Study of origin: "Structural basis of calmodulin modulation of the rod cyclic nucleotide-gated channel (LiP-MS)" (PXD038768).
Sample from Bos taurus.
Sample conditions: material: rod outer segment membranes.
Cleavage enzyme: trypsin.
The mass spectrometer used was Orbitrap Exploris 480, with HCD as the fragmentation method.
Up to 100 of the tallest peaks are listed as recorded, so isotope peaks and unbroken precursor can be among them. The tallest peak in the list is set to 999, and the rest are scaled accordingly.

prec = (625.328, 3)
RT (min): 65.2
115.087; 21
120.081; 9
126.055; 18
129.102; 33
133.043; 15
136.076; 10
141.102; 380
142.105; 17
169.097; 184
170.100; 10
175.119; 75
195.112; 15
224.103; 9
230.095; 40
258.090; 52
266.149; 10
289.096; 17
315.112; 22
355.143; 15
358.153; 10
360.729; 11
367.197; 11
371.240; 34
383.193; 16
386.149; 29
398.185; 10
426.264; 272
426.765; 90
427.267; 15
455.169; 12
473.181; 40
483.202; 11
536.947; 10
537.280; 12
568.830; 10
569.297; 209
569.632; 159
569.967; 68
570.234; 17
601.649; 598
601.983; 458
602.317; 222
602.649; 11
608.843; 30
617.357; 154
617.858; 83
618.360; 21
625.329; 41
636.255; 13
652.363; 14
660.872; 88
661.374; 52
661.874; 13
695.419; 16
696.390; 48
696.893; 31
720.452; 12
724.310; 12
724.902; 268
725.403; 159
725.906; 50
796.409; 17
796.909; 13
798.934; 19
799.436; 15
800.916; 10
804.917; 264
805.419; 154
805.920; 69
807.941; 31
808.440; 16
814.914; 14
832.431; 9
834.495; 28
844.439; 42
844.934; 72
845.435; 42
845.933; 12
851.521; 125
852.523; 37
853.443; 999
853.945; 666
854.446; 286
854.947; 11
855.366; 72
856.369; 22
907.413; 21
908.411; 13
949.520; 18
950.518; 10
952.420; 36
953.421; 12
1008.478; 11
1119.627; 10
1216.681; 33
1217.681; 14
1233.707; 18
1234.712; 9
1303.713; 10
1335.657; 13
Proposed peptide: APPC(cam)GASPGLDGGPLRPVR, 99%
Chemical formula: C80H132N26O24S; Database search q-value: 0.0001; Protein's organism: Bos taurus; Observed mass: 1872.962 Da
Fragment ions:
| m/z | ion |
|---|---|
| 133.043 | immonium C(cam) |
| 141.102 | a2 |
| 142.105 | a2 isotope |
| 169.097 | b2 |
| 170.100 | b2 isotope |
| 175.119 | y1 |
| 195.112 | internal PP |
| 230.095 | internal PC(cam)-CO |
| 258.090 | internal PC(cam) |
| 266.149 | b3 |
| 289.096 | internal C(cam)GA |
| 315.112 | internal PC(cam)G |
| 355.143 | internal PPC(cam) |
| 360.729 | y6-NH3^2 |
| 371.240 | y3 |
| 383.193 | internal PGLD |
| 386.149 | internal PC(cam)GA |
| 426.264 | y8^2 |
| 426.765 | y8^2 isotope |
| 427.267 | y8^2 2nd isotope |
| 473.181 | internal PC(cam)GAS |
| 483.202 | b5 |
| 536.947 | y16^3 |
| 537.280 | y16^3 isotope |
| 568.830 | y11^2 |
| 569.297 | y17^3 |
| 569.632 | y17^3 isotope |
| 569.967 | y17^3 2nd isotope |
| 570.234 | internal PPC(cam)GAS |
| 601.649 | y18^3 |
| 601.983 | y18^3 isotope |
| 602.317 | y18^3 2nd isotope |
| 602.649 | y18^3 3rd isotope |
| 608.843 | y12-NH3^2 |
| 617.357 | y12^2 |
| 617.858 | y12^2 isotope |
| 618.360 | y12^2 2nd isotope |
| 625.329 | precursor^3 |
| 652.363 | y13-NH3^2 |
| 660.872 | y13^2 |
| 661.374 | y13^2 isotope |
| 661.874 | y13^2 2nd isotope |
| 696.390 | y14^2 |
| 696.893 | y14^2 isotope |
| 720.452 | y6-NH3 |
| 724.902 | y15^2 |
| 725.403 | y15^2 isotope |
| 725.906 | y15^2 2nd isotope |
| 796.409 | y16-NH3^2 |
| 796.909 | y16-NH3^2 isotope |
| 804.917 | y16^2 |
| 805.419 | y16^2 isotope |
| 805.920 | y16^2 2nd isotope |
| 834.495 | y8-NH3 |
| 844.439 | y17-H2O^2 |
| 844.934 | y17-NH3^2 |
| 845.435 | y17-NH3^2 isotope |
| 845.933 | y17-NH3^2 2nd isotope |
| 851.521 | y8 |
| 852.523 | y8 isotope |
| 853.443 | y17^2 |
| 853.945 | y17^2 isotope |
| 854.446 | y17^2 2nd isotope |
| 854.947 | y17^2 3rd isotope |
| 949.520 | y9-NH3 |
| 950.518 | y9-NH3 isotope |
| 1119.627 | y11-NH3 |
| 1216.681 | y12-NH3 |
| 1217.681 | y12-NH3 isotope |
| 1233.707 | y12 |
| 1234.712 | y12 isotope |
| 1303.713 | y13-NH3 |